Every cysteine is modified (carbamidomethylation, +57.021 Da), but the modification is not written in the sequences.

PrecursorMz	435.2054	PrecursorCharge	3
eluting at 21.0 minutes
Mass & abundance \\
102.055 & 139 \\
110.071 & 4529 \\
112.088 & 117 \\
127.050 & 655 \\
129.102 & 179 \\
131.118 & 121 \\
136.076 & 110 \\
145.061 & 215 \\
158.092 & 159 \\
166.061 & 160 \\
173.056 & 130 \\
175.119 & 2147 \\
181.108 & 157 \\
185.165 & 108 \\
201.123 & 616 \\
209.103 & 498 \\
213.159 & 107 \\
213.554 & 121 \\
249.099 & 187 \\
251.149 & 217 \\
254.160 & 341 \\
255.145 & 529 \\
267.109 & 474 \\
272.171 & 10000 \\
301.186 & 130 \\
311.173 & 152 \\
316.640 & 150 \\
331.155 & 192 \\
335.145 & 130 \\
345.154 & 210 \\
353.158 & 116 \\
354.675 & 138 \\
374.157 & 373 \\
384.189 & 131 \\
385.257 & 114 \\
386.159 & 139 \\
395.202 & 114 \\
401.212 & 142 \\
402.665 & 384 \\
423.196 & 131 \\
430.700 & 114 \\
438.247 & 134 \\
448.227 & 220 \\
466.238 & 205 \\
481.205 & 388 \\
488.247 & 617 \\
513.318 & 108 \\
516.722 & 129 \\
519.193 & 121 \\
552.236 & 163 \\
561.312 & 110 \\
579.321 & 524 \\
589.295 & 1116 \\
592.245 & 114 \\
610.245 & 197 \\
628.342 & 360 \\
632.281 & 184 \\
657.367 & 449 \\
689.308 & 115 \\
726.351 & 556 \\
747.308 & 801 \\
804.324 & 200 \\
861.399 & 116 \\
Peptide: GDIHEHDLDPR
Estimated confidence: confident, 99%
Mods: none | Elemental formula: C54H82N18O20 | Mass error: -0.7 ppm | Matched intensity: 66% | Neutral mass: 1302.594 Da | Residues whose order the peaks leave open: G1-D2, I3-H4, L8-D9
Matched peaks: y2 at 272.171, Imm-H at 110.071, y1 at 175.119, y2-NH3 at 255.145, int. HE at 267.109, int. HDLD at 481.205, b7++ at 402.665, y2-H2O at 254.160, int. IH at 251.149, a2 at 145.061, b6++ at 345.154, b7 at 804.324, int. HE-H2O at 249.099, b5 at 552.236, y1-NH3 at 158.092, Imm-E at 102.055, b4 at 423.196, b2 at 173.056, b9++ at 516.722, int. HEHD at 519.193, Imm-R-NH3 at 112.088, b6 at 689.308, a4 at 395.202
Likely co-fragmented peptide: HAGSILHTSPER, 3+, precursor 435.56. Ions: b2 at 209.103, b4 at 353.158, y3 at 401.212, b5 at 466.238, y4 at 488.247, b6 at 579.321, y5 at 589.295, y6 at 726.351

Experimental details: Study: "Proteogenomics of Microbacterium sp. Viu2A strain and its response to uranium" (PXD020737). Sample species: Microbacterium sp. Experimental condition: strain: Viu2A. Cleavage enzyme: trypsin. The instrument in this experiment was Q Exactive HF.